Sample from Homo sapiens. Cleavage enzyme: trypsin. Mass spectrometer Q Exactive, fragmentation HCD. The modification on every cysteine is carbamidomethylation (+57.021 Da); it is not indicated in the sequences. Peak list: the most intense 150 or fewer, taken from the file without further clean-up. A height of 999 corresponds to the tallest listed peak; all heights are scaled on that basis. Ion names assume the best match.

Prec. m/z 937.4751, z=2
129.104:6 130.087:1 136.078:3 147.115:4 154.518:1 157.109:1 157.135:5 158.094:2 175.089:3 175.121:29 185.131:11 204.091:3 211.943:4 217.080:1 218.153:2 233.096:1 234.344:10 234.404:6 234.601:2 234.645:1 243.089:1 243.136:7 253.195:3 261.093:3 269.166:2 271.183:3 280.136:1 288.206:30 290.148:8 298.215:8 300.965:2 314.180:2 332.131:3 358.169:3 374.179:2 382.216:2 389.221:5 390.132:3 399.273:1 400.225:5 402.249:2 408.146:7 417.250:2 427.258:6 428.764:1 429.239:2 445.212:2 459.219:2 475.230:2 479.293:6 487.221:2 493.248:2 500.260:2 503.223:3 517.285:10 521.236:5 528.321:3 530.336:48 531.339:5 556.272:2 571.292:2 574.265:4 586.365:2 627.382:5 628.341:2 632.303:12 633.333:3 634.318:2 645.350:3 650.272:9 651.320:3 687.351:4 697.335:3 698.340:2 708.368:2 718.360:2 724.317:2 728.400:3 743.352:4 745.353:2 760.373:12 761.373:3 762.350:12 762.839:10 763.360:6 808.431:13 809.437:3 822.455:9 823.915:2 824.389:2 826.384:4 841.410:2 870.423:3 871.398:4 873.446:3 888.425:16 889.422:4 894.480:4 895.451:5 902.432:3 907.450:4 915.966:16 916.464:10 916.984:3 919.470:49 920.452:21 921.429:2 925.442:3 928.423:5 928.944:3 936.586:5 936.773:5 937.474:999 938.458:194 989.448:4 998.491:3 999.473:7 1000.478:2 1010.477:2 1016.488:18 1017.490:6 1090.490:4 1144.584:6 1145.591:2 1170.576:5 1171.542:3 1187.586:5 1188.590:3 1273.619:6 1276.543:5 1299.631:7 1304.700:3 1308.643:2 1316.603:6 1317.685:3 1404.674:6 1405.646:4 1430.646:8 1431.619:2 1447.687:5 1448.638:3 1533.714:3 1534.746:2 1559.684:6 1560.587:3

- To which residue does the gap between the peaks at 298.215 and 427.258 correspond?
  gap=129.043; residue=glutamate (E); residue mass=129.043

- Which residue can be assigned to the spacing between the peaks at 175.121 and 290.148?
  They sit 115.027 apart, and that matches aspartate (D) (residue mass 115.027).

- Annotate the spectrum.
  157.11 -> y1-H2O | 157.14 -> a2 | 158.09 -> y1-NH3 | 175.12 -> y1 | 185.13 -> b2 | 290.15 -> y2 | 298.22 -> b3 | 374.18 -> internal IEM | 389.22 -> y3 | 427.26 -> b4 | 500.26 -> y4-NH3 | 503.22 -> internal IEME | 517.29 -> y4 | 632.30 -> y5 | 687.35 -> b6 | 743.35 -> b12²⁺ | 760.37 -> y6 | 761.37 -> y6 isotope | 841.41 -> b7-NH3 | 870.42 -> y7-H2O | 871.40 -> y7-NH3 | 888.43 -> y7 | 889.42 -> y7 isotope | 928.94 -> precursor-NH3²⁺ | 998.49 -> y8-H2O | 999.47 -> y8-NH3 | 1000.48 -> y8-NH3 isotope | 1016.49 -> y8 | 1017.49 -> y8 isotope | 1170.58 -> y9-NH3 | 1187.59 -> y9 | 1188.59 -> y9 isotope | 1316.60 -> y10 | 1430.65 -> y11-NH3 | 1447.69 -> y11 | 1559.68 -> y12-NH3

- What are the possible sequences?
  ALIEMEK[Carbamyl]QQQDQVDR (90%)

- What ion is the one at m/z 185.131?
  Assignment for m/z 185.131: b2, i.e. the first 2 residues (AL), charge 1+.

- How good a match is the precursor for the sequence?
  Compared with the calculated m/z (937.4573), the error amounts to +19.0 ppm.

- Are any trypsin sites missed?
  Missed sites: 0.